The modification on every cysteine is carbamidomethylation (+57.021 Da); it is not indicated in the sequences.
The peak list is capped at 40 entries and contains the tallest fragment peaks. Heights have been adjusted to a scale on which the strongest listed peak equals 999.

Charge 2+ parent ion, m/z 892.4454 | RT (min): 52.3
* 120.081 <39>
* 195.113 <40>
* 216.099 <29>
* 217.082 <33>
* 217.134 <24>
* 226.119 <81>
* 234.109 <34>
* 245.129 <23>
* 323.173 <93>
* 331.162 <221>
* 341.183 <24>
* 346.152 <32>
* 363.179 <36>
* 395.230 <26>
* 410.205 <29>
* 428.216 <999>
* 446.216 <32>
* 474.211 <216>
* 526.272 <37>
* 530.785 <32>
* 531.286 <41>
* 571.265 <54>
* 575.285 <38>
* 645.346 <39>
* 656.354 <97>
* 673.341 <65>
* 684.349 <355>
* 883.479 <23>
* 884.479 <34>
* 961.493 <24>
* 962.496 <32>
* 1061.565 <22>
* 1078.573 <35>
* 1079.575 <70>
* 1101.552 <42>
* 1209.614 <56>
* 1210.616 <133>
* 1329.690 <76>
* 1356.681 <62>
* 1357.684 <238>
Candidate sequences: {"(-17.03)-QPHQPLPPTVMFPPQS": "confident"}
Monoisotopic mass: 1782.8763 Da; Bonds covered: 9 of 15; Protein: Beta-casein (CSN2, P02666); Residues: 161-176; Organism: Bos taurus; Residues the ladder does not order: Q1-H3, P7-V10, Q15-S16
Ion assignments:
120.081  imm(F)
195.113  internal-PP
216.099  y2-H2O
217.082  y2-NH3
217.134  internal-FP-CO
226.119  internal-QP
234.109  y2
245.129  internal-FP
323.173  internal-PPQ
331.162  y3
346.152  b3
363.179  internal-PHQ
395.230  internal-PPTV
410.205  y4-H2O
428.216  y4
446.216  a4
474.211  b4
526.272  internal-PPTVM
530.785  b10-H2O^2
531.286  b10-H2O^2 13C
571.265  b5
575.285  y5
656.354  a6
673.341  internal-PPTVMF
684.349  b6
961.493  b9-H2O
1078.573  b10
1209.614  b11
1356.681  b12

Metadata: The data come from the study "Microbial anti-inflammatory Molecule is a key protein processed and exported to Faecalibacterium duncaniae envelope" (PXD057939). Organism(s): Faecalibacterium duncaniae. Recorded for this sample: strain: A2-165; medium: BHIS-GAC (brain heart infusion, yeast extract, glucose, acetate, cysteine); material: culture supernatant; extract: Oasis HLB solid-phase extraction, 10 kDa filtrate (peptides); time: 25 h (late stationary phase). Keep in mind that nobody digested this sample with a protease before measuring it. Spectra were recorded on Orbitrap Fusion Lumos using HCD fragmentation.